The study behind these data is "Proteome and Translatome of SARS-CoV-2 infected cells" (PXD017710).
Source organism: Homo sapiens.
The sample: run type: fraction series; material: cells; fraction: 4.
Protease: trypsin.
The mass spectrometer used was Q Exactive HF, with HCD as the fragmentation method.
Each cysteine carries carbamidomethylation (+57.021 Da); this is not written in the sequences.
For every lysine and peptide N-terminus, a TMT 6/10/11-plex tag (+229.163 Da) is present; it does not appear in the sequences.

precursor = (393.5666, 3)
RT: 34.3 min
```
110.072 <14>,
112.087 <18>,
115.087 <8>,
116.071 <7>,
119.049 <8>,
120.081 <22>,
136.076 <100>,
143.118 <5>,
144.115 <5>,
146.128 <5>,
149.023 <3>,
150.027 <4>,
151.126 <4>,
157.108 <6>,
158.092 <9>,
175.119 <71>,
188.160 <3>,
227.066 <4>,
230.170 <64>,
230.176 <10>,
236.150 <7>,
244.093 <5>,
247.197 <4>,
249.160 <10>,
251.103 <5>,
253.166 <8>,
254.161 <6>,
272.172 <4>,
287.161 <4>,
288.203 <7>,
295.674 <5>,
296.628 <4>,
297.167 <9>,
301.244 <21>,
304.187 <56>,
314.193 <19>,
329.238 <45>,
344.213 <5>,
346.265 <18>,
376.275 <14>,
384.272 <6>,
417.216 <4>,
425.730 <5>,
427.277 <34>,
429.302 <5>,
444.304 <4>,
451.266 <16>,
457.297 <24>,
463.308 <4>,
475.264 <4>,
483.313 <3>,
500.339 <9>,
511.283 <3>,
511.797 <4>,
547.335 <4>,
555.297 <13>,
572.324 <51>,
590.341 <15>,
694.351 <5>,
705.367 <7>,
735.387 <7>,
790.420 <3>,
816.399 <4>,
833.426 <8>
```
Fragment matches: imm R-NH3 = 112.087, imm Y = 136.076, y1-H2O = 157.108, y1-NH3 = 158.092, y1 = 175.119, whole tag = 230.170, QD internal = 244.093, y4-NH3(2+) = 295.674, a1 = 301.244, y4(2+) = 304.187, y2-NH3 = 314.193, b1 = 329.238, y6-NH3(2+) = 417.216, y6(2+) = 425.730, y3-NH3 = 427.277, a2 = 429.302, y3 = 444.304, b2 = 457.297, b3-NH3 = 555.297, b3 = 572.324, y4-NH3 = 590.341, y5-NH3 = 705.367, b4 = 735.387, y6-NH3 = 833.426
Leading candidate: VQDYLRR (confidence 0.99)
PTMs: only the fixed ones; Error: +0.8 ppm; Bond coverage: 5 of 6; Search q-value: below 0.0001; Protein's organism: Homo sapiens; Neutral mass: 1177.678 Da; Stretches of unproven order: L5-R6